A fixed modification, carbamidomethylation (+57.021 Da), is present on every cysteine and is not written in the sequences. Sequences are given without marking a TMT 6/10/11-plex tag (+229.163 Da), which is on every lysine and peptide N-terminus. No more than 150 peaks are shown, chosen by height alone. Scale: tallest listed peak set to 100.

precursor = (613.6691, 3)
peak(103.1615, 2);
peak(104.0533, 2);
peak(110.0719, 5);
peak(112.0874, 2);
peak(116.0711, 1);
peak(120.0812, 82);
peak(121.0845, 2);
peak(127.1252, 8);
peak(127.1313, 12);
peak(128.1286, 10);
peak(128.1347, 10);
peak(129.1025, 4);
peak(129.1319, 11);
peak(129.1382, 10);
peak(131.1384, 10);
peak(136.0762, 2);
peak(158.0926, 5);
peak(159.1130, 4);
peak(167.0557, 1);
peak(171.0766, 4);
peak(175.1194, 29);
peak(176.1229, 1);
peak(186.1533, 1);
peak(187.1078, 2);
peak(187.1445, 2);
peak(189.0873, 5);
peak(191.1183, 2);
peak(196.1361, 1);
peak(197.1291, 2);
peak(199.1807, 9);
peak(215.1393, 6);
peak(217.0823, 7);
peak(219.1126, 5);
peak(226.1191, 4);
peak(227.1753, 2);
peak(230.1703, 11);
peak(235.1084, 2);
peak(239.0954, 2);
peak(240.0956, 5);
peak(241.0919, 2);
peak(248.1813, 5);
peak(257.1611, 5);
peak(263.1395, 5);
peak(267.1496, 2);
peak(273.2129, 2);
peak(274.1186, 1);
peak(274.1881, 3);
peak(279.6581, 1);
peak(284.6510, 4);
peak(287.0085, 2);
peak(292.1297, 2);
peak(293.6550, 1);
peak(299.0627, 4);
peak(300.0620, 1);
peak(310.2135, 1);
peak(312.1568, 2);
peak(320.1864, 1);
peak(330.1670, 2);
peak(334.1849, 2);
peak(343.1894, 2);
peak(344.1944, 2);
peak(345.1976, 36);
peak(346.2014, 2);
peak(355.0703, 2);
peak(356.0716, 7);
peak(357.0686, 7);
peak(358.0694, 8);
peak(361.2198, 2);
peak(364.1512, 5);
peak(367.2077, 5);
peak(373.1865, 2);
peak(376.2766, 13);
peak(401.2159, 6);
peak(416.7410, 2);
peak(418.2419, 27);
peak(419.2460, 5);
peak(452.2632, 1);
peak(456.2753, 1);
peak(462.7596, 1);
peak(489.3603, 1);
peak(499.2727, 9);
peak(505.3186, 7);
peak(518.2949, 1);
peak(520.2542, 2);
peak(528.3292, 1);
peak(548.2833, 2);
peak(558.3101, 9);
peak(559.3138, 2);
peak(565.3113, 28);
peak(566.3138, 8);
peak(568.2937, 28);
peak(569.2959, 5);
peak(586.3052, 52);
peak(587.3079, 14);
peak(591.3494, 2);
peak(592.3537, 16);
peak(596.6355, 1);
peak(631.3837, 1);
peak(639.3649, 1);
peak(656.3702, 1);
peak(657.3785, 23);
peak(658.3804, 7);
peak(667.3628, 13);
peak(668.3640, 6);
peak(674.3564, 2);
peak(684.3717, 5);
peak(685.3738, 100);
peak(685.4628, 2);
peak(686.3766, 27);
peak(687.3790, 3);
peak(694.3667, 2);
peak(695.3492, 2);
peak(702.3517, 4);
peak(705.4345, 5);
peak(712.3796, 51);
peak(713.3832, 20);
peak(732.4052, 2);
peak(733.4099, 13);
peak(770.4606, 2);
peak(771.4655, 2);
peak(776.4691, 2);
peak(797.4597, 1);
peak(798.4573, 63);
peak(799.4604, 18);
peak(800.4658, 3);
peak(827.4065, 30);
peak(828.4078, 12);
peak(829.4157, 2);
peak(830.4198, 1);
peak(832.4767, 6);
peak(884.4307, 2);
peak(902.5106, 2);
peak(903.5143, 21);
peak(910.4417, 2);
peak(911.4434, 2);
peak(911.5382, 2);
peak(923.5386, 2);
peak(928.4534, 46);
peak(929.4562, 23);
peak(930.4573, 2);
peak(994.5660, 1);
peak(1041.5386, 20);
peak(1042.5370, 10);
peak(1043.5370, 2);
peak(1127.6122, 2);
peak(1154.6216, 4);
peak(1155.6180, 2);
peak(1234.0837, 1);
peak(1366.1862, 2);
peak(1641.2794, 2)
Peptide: DPGSVLITDFFGSVR, near certain, 99%
PTMs: only the fixed ones; Formula: C81[13C]4H132N19[15N]O25; Precursor mass error: +4.2 ppm; Explained intensity: 81%; Bonds covered: 13 of 14; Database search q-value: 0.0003; Protein: GPI-anchor transamidase (PIGK, A0A669AYN3); Residues: 295-309; Measured neutral mass: 1837.985 Da; Order not fixed by the main ion series: P2-G3
Fragment assignments: y1 175.12, y2 274.19, y3 361.22, y4 418.24, y5 565.31, y6 712.38, y7 827.41, y8 928.45, y9 1041.54, y10 1154.62, b1 345.20, b3 499.27, b4 586.31, b5 685.37, b6 798.46, b7 911.54, b9 1127.61, y1-NH3 158.09, y2-NH3 257.16, y3-NH3 344.19, y4-NH3 401.22, y5-NH3 548.28, y6-H2O 694.37, y6-NH3 695.35, y8-H2O 910.44, b4-H2O 568.29, b5-H2O 667.36, a4 558.31, a5 657.38, a6 770.46, int SV-CO 159.11, int SV 187.11, int IT-CO 187.14, int TD-CO 189.09, int IT-H2O 197.13, int LI-CO 199.18, int IT 215.14, int TD 217.08, int LI 227.18, int FGS-H2O 274.12, int FGS 292.13, int ITD-H2O 312.16, int ITD 330.17, int TDF 364.15, imm R-NH3 112.09, imm F 120.08, cleaved tag 230.17, tag reporter 127.13, tag reporter 127.13, tag reporter 128.13, tag reporter 128.13, tag reporter 129.13, tag reporter 129.14, tag reporter 131.14, imm F isotope 121.08, y1 isotope 176.12, b1 isotope 346.20, y4 isotope 419.25, a4 isotope 559.31, y5 isotope 566.31, b4-H2O isotope 569.30, b4 isotope 587.31, a5 isotope 658.38, b5-H2O isotope 668.36, b5 isotope 686.38, b5 2nd isotope 687.38, y6 isotope 713.38, a6 isotope 771.47, b6 isotope 799.46, b6 2nd isotope 800.47, y7 isotope 828.41, y7 2nd isotope 829.42, y7 3rd isotope 830.42, y8-H2O isotope 911.44, y8 isotope 929.46, y8 2nd isotope 930.46, y9 isotope 1042.54, y9 2nd isotope 1043.54, y10 isotope 1155.62

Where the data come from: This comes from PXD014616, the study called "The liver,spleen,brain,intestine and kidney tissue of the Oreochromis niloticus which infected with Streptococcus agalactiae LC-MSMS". The sample under study is from Oreochromis niloticus niloticus. Protein digestion was performed with trypsin. The fragmentation method was HCD, and the measurements were made on Q Exactive.